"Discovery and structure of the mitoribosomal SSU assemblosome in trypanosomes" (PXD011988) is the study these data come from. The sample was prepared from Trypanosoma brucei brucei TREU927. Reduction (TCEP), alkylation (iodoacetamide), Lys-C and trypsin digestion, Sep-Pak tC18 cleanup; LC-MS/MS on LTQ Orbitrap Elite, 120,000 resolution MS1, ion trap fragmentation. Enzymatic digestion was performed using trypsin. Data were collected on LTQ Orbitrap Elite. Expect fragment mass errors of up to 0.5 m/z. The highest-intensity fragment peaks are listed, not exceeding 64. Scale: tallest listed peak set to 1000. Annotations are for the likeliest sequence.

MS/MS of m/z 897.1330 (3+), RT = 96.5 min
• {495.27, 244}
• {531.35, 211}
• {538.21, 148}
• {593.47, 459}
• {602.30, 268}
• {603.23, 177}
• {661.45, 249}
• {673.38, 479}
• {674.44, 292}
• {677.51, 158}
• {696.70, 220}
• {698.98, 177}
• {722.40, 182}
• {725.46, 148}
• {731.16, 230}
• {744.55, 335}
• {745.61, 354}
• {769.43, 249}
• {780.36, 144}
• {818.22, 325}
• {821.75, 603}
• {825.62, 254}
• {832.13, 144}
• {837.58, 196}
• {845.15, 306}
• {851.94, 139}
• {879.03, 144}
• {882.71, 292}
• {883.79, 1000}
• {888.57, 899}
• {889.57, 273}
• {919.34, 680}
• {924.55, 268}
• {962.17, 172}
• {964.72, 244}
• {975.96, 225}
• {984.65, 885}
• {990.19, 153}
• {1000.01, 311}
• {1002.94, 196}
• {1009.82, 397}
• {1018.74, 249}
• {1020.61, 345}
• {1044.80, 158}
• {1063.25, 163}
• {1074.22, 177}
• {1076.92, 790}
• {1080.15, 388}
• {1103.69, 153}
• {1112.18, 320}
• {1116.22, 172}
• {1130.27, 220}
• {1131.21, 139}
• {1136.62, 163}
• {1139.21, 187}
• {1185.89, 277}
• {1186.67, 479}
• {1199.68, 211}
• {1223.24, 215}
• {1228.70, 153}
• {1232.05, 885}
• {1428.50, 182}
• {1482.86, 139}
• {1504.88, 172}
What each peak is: 531.35 (y5), 538.21 (b6), 593.47 (y13++), 602.30 (y6), 673.38 (y7), 696.70 (b14++), 722.40 (b8), 725.46 (y15++), 744.55 (y8), 818.22 (y17++), 845.15 (b17++), 883.79 (y18++), 888.57 (y10), 889.57 (y10 13C), 919.34 (y19++), 924.55 (b10), 964.72 (b20-H2O++), 984.65 (y20++), 1000.01 (b21-H2O++), 1044.80 (b22++), 1076.92 (y22++), 1080.15 (b23++), 1112.18 (y23++), 1185.89 (y13), 1232.05 (y26++), 1504.88 (b15)
Likeliest peptide: LNPAAALAMAMNAELPSLGSAAATALAR + a sodium ion in place of a proton (+21.982 Da) (site open) (prob. 90%)
From protein: Pseudouridine synthase RsuA/RluA-like domain-containing protein (Tb03.30P12.1220, Q57Z98)
Position in protein: 253-280
Organism: Trypanosoma brucei
Precursor neutral mass: 2688.377 Da